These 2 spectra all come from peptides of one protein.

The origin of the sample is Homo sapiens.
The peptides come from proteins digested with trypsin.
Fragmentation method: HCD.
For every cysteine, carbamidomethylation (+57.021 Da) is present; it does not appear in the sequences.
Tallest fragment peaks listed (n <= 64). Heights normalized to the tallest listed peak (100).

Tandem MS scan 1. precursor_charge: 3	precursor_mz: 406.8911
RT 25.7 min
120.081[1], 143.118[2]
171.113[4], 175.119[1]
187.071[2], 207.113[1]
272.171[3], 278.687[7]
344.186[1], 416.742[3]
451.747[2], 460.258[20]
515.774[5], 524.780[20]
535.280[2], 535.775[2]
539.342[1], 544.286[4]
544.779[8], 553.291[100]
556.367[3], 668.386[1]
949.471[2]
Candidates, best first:
  LGESFEKRPR | 0.99
Labelled peaks: [(553.291, "y9(2+)"), (524.780, "y8(2+)"), (460.258, "y7(2+)"), (544.779, "y9-NH3(2+)"), (278.687, "y4(2+)"), (515.774, "y8-H2O(2+)"), (544.286, "y9-H2O(2+)"), (171.113, "b2"), (272.171, "y2"), (416.742, "y6(2+)"), (556.367, "y4"), (451.747, "y7-NH3(2+)"), (143.118, "a2"), (187.071, "internal GE"), (668.386, "y5-NH3"), (539.342, "y4-NH3"), (175.119, "y1"), (120.081, "imm F")]

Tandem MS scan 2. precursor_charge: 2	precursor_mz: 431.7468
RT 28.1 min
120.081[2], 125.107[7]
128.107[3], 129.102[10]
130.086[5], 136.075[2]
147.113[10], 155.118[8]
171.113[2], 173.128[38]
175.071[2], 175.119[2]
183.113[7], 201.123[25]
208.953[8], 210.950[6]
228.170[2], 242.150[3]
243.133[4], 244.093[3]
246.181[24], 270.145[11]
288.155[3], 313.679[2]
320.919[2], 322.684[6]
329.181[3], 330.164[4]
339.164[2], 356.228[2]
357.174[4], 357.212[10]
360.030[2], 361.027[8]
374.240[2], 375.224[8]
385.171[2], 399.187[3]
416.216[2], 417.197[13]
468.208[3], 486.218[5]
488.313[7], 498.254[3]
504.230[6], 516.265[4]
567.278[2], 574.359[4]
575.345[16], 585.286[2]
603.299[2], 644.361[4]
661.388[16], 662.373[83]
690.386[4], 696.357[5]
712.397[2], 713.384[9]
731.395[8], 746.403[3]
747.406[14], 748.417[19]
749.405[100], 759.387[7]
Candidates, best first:
  LSSSIQ(+0.98)VK | 0.99
Labelled peaks: [(749.405, "y7"), (662.373, "y6"), (173.128, "a2"), (201.123, "b2"), (246.181, "y2"), (575.345, "y5"), (417.197, "internal SSIQ(+0.98)"), (270.145, "b3-H2O"), (129.102, "y1-H2O"), (357.212, "y3-H2O"), (147.113, "y1"), (731.395, "y7-H2O"), (375.224, "y3"), (488.313, "y4"), (183.113, "b2-H2O"), (322.684, "y6-H2O(2+)"), (130.086, "y1-NH3"), (243.133, "internal IQ(+0.98)"), (644.361, "y6-H2O"), (357.174, "b4-H2O"), (330.164, "internal SIQ(+0.98)"), (288.155, "b3"), (228.170, "y2-H2O"), (175.071, "internal SS")]

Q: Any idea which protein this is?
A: ELL-associated factor 1 (EAF1, Q96JC9).

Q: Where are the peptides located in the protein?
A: LGESFEKRPR (18-27), LSSSIQVK (102-109).

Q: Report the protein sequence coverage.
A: Of 268 residues, they cover 18 (7%).